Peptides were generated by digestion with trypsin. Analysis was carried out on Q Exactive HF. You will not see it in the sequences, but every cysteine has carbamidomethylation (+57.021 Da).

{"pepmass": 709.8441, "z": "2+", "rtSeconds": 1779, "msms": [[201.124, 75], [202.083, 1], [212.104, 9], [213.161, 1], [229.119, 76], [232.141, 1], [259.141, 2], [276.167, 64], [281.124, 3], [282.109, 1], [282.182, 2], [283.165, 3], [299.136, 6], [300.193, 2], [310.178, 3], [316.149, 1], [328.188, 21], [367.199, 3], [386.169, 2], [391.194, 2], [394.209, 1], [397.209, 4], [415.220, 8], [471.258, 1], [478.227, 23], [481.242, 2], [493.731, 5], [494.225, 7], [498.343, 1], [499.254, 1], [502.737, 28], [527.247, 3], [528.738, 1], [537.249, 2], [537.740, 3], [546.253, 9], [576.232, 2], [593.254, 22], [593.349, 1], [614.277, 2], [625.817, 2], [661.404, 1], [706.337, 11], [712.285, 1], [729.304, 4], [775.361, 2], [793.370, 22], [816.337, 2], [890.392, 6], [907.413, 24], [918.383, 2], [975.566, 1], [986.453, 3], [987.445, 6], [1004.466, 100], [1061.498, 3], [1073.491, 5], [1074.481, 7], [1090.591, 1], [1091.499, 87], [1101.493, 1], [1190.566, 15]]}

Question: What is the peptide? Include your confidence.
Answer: DLVSPNSLDSDTR - 99%

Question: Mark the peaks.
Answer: 201.12 a2, 202.08 int. NS, 212.10 int. PN, 213.16 int. LV, 229.12 b2, 259.14 y2-NH3, 276.17 y2, 281.12 int. SPN-H2O, 299.14 int. SPN, 300.19 a3, 310.18 b3-H2O, 316.15 int. SLD, 328.19 b3, 386.17 int. SPNS, 391.19 y3, 397.21 b4-H2O, 415.22 b4, 478.23 y4, 493.73 y9-H2O++, 494.23 y9-NH3++, 502.74 y9++, 527.25 int. PNSLD, 537.25 y10-H2O++, 537.74 y10-NH3++, 546.25 y10++, 576.23 y5-NH3, 593.25 y5, 614.28 int. PNSLDS, 706.34 y6, 775.36 y7-H2O, 793.37 y7, 890.39 y8-NH3, 907.41 y8, 986.45 y9-H2O, 987.45 y9-NH3, 1004.47 y9, 1073.49 y10-H2O, 1074.48 y10-NH3, 1091.50 y10, 1190.57 y11